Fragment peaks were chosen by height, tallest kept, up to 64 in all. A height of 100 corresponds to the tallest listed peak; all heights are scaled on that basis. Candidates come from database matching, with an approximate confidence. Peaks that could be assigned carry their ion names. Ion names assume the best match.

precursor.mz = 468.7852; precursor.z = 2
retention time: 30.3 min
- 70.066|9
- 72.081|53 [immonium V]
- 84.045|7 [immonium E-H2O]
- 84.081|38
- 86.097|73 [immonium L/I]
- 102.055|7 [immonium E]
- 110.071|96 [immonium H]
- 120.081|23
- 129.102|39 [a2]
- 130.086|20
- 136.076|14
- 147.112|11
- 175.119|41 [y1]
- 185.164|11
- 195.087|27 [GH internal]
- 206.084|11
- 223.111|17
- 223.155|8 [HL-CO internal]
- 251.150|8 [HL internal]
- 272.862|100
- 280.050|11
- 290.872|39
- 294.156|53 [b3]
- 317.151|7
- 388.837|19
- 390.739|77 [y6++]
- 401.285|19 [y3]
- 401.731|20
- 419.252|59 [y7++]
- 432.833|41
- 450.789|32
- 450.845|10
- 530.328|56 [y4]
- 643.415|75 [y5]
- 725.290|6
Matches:
1. VGHLELLR (confidence 0.99)
Mods: none
Chemical formula: C42H73N13O11
Calculated mass: 935.5553 Da
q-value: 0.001
Organism: Saccharomyces cerevisiae

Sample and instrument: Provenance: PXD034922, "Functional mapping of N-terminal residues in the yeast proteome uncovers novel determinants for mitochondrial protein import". The sample is from Saccharomyces cerevisiae. The study tests whether N-terminal acetyltransferases NatA, NatB and NatC bind translating ribosomes that make specific sets of proteins, especially mitochondrial precursors for NatC. Protein A-tagged catalytic subunits (Ard1p, Nat3p, Mak3p) were immunoprecipitated by selective translating ribosome affinity purification, with an untagged strain as control. Co-purified proteins were identified by label-free LC-MS/MS in two independent experiments. The sample: strain: BY4741; material: cells; genotype: NAT3-protein A tagged; treatment: bait Nat3p (NatB); extract: IgG affinity purification of translating ribosomes (sel-TRAP). Digestion of the proteins employed trypsin. Instrument used: Q Exactive. Fragmentation used: HCD.